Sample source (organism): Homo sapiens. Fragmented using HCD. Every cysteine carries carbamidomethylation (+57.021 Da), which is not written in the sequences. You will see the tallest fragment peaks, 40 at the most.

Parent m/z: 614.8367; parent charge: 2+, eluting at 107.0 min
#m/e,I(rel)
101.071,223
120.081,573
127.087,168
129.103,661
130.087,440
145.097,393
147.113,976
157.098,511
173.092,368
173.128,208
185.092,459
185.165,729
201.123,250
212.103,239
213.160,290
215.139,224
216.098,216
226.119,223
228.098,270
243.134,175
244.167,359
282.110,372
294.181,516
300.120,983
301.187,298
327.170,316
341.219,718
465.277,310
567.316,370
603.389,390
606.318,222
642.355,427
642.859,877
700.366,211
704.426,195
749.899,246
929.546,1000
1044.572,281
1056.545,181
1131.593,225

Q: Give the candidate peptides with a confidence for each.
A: PSDPQTPLVFK [0.99]

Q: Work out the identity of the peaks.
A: {"y1": 147.113, "y2": 294.181, "y5": 603.389, "y8": 929.546, "y8++": 465.277, "y9": 1044.572, "b2": 185.092, "b3": 300.120, "y1-H2O": 129.103, "y1-NH3": 130.087, "b3-H2O": 282.110, "a2": 157.098, "parent-NH3++": 606.318, "internal LV-CO": 185.165, "internal LV": 213.160, "internal PQ": 226.119, "Q immonium": 101.071, "F immonium": 120.081}